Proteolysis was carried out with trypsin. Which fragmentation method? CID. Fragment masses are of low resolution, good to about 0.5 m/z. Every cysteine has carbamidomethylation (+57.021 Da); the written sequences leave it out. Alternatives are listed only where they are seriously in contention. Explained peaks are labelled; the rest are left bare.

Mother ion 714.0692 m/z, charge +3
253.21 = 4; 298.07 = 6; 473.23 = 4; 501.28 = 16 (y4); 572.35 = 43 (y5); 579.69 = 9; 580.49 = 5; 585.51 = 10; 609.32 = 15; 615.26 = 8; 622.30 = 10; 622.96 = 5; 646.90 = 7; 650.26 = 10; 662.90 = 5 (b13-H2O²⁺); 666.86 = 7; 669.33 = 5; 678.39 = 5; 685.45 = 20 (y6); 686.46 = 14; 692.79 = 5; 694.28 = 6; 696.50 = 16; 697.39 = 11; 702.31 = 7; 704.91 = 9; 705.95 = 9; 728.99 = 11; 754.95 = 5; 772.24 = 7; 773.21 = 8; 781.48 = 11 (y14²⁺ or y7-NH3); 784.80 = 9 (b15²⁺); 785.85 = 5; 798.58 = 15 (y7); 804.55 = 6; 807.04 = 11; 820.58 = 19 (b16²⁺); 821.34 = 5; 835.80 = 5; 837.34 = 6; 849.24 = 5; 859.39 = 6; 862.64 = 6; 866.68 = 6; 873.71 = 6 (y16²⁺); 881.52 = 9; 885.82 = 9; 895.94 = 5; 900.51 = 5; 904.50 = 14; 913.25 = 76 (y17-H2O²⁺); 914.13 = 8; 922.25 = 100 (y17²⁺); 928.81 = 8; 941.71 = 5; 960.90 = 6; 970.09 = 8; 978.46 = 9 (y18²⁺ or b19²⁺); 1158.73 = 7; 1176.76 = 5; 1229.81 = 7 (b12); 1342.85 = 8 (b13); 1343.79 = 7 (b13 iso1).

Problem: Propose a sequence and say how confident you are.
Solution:
1. ALLPAITETFDGIILANTTR[Label:13C(6)15N(4)] | 0.99

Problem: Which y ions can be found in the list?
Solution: y4, y5, y6, y7, y16 and y17.